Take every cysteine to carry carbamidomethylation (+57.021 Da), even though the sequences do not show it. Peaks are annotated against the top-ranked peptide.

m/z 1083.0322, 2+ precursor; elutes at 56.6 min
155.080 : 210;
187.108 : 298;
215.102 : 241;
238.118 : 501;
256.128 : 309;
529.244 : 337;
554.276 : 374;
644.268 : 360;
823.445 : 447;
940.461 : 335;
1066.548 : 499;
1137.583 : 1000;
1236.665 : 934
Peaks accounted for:
155.080 int PG
187.108 a2
215.102 b2
238.118 int PGT-H2O
256.128 int PGT
529.244 int PGTLC
554.276 y5
644.268 int PGTLCD
823.445 y8
940.461 y18 2+
1066.548 y10
1137.583 y11
1236.665 y12
ID: DVAPGTLCDVAGWGIVNHAGR 90%
PTMs: only the fixed ones
Chemical formula: C93H145N29O29S
Precursor error: +0.7 ppm
Intensity explained: 100%
Source protein: Complement factor D (CFD, P00746)
Residues: 141-161
Neutral mass: 2164.050 Da

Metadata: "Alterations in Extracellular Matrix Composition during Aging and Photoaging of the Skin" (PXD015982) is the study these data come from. Sample: Homo sapiens. Experimental condition: material: skin, forearm (sun-exposed); extract: cellular fraction (NaCl/CHAPS). The digesting enzyme was trypsin. Acquired on LTQ Orbitrap Velos.